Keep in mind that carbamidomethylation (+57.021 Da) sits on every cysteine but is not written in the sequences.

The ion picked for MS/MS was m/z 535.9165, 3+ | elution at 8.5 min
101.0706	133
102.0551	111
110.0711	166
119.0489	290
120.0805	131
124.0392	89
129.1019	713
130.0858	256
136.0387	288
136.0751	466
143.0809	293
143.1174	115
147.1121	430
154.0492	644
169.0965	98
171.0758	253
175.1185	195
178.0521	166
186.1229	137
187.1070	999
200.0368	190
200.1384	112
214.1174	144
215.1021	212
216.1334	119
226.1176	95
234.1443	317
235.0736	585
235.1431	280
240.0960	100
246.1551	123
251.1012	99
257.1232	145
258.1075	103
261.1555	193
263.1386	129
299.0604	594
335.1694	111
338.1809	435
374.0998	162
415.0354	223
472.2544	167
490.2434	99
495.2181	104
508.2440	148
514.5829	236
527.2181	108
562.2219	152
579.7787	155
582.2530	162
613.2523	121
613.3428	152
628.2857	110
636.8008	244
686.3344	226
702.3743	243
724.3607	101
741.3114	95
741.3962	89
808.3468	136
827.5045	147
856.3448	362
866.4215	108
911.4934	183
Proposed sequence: SM[Oxidation]VNSCGIQHEISK, firm, 99%
Modified residues: oxidation on M2
Molecular formula: C64H108N20O24S2
Mass error: -0.6 ppm
Bond coverage: 6 of 13
From protein: Pumilio RNA-binding region-containing protein (DDB_G0288551, Q54IS5)
Measured neutral mass: 1604.728 Da
Residues whose order the peaks leave open: S1-M2, S5-C6, G7-I12
Labelled peaks: 129.1019 (y1-H2O), 235.0736 (b2), 147.1121 (y1), 234.1443 (y2), 130.0858 (y1-NH3), 171.0758 (b2-CH4SO), 636.8008 (y11^2), 514.5829 (parent-CH4SO^3), 686.3344 (y12^2), 911.4934 (y8), 110.0711 (immonium H), 579.7787 (y10^2), 101.0706 (immonium Q), 216.1334 (y2-H2O), 102.0551 (immonium E), 628.2857 (y11-NH3^2), 724.3607 (y6-NH3)

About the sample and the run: Species in the dataset: Dictyostelium discoideum and Salmonella enterica subsp. enterica serovar Typhimurium str. 14028S. Conditions of this sample: fraction: gel slice 4. Digestion enzyme: trypsin. The fragmentation method was HCD, and the measurements were made on Q Exactive.